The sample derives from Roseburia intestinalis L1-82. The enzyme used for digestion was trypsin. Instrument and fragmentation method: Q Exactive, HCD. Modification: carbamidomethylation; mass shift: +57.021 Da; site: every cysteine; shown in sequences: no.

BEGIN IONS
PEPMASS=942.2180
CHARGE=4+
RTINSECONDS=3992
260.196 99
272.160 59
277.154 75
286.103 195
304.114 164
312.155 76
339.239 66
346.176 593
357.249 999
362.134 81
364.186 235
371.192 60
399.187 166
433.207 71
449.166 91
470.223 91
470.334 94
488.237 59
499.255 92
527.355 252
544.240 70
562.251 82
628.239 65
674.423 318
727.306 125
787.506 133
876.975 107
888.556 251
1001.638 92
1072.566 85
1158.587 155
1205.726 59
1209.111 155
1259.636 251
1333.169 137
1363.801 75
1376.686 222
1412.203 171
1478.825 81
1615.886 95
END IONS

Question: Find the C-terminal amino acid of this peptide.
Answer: Lysine, symbol K.

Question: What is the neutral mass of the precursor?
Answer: Evaluating 4 × (m/z − 1.00728) gives 3764.843 Da.

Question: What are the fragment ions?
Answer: 260.20 y2 +LK | 357.25 y3 +P | 470.33 y4 +L | 527.36 y5 +G | 674.42 y6 +F | 787.51 y7 +L | 888.56 y8 +T | 1001.64 y9 +I | 1205.73 y11 +GF | 1363.80 y13 +AS | 1478.83 y14 +D | 1615.89 y15 +H | 876.98 y16(2+) +H | 1072.57 y19(2+) +LYD | 1158.59 y21(2+) +GD | 1209.11 y22(2+) +T | 1259.64 y23(2+) +T | 1333.17 y24(2+) +F | 1376.69 y25(2+) +S | 1412.20 y26(2+) +A | 364.19 b3 +YSL | 339.24 y3-18 | 346.18 b3-18 | 272.16 SLA internal | 277.15 LY internal | 286.10 SES-18 internal | 304.11 SES internal

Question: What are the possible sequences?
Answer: YSLYSESLASFTTGDLYDHHDASGFITLFGLPLK
Certainty: 99%

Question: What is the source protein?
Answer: Argininosuccinate synthase (argG, C7GEI5), residues 360 to 393.

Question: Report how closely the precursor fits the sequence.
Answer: The mass error is +4.7 ppm, as the calculated m/z is 942.2135.